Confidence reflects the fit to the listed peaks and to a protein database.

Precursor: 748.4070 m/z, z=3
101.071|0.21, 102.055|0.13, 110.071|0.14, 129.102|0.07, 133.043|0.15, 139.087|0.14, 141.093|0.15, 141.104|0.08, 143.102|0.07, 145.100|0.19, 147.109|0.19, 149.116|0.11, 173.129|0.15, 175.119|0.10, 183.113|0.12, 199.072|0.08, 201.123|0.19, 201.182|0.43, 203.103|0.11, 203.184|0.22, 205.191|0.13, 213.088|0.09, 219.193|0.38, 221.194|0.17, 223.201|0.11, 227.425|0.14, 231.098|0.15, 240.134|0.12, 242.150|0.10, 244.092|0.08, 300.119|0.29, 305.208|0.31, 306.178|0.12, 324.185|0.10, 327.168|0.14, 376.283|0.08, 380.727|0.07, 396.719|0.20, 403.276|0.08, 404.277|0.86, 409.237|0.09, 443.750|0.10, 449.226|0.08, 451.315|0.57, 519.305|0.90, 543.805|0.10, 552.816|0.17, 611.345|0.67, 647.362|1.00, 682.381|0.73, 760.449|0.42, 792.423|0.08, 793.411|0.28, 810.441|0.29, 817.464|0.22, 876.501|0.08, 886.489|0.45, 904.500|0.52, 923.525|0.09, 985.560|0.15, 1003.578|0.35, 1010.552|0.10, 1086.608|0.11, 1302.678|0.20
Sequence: [+304.2054]-VN[+0.9840]QIGSVTESLQAC[+57.0215]K[+304.2054] (likely, 70%); alternatively [+304.2054]-VN[+0.9840]QIGSVTESIQAC[+57.0215]K[+304.2054] (long shot, 30%)
Measured neutral mass: 2242.199 Da
Marked peaks (top candidate): 451.315 = y1, 611.345 = y2, 306.178 = y2^2, 682.381 = y3, 810.441 = y4, 923.525 = y5, 1010.552 = y6, 404.277 = b1, 519.305 = b2, 647.362 = b3, 760.449 = b4, 817.464 = b5, 904.500 = b6, 1003.578 = b7, 793.411 = y4-17, 886.489 = b6-18, 985.560 = b7-18, 1086.608 = b8-18, 1302.678 = b10-18, 376.283 = a1, 876.501 = a6, 173.129 = int. VT-28, 183.113 = int. VT-18, 201.123 = int. VT, 203.103 = int. TE-28, 231.098 = int. TE, 242.150 = int. QI, 244.092 = int. N[+0.9840]Q, 101.071 = Imm-Q, 102.055 = Imm-E, 133.043 = Imm-C(cam), 305.208 = tag ion

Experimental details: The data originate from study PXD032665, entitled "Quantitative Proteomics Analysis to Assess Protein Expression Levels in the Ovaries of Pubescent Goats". The sample is from Capra hircus. Sample conditions: strain: Anhui white goat; material: ovary; itraq mix: prepubertal and pubertal ovaries. Enzymatic digestion was performed using trypsin. Instrument | Q Exactive HF.